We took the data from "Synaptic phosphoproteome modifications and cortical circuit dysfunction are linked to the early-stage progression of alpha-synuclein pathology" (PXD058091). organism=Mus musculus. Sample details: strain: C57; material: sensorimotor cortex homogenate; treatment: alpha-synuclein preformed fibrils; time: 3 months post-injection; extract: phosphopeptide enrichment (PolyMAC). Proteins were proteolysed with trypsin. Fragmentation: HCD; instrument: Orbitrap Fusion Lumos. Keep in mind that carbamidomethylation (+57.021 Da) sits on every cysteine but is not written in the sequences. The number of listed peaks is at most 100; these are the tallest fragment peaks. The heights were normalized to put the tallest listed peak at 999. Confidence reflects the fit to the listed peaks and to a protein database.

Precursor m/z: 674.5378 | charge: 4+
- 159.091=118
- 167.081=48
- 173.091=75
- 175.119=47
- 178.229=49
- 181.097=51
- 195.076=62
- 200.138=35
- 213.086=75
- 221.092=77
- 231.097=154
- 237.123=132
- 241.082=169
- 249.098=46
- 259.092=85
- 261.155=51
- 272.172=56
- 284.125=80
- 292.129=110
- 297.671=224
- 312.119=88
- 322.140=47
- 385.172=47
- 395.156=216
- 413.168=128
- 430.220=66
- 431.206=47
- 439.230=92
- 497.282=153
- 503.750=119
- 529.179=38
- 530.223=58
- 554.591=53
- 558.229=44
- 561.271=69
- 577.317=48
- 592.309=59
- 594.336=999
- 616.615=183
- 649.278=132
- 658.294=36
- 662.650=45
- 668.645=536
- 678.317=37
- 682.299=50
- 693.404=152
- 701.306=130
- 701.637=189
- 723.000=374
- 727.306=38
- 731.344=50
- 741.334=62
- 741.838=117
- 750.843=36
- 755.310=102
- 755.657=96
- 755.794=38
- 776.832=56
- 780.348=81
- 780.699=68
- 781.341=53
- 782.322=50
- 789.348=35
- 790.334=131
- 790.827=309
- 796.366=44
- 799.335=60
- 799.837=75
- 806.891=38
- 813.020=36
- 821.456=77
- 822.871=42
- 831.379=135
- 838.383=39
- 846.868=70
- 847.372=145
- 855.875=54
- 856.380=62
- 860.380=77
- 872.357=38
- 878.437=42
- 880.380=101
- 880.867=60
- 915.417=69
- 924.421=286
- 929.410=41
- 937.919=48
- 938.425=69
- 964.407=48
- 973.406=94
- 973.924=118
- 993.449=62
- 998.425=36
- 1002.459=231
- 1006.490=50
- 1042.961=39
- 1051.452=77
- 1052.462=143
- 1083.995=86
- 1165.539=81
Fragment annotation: 261.155 [y3] | 592.309 [y6] | 439.230 [y8^2+] | 1006.490 [y9] | 503.750 [y9^2+] | 561.271 [y10^2+] | 973.406 [y16^2+] | 649.278 [y16^3+] | 682.299 [y17^3+] | 1051.452 [y18^2+] | 701.306 [y18^3+] | 755.657 [y19^3+] | 789.348 [y20^3+] | 813.020 [y21^3+] | 259.092 [b2] | 430.220 [y8-H2O^2+] | 731.344 [y13-H3PO4^2+] | 831.379 [y15-H3PO4^2+] | 924.421 [y16-H3PO4^2+] | 964.407 [y16-H2O^2+] | 1002.459 [y18-H3PO4^2+] | 1083.995 [y19-H3PO4^2+] | 241.082 [b2-H2O] | 312.119 [b3-H2O] | 413.168 [b4-H2O] | 231.097 [a2] | 292.129 [int SFG] | 322.140 [int TYG] | 530.223 [int DEER] | 159.091 [imm W] | 701.637 [y18^3+ M+1]
Match: EEATYGVWAERDS[+79.9663]DEERPSFGGK
Chance of being right: 0.99
Close rivals: none found
Modifications: phosphorylation on S13 | Molecular formula: C112H164N31O45P | Theoretical neutral mass: 2694.1235 Da | Explained intensity: 31% | Organism: Mus musculus | Precursor neutral mass: 2694.122 Da | Order not shown by the fragments: W8-S13, E16-R17, P18-F20, G21-K23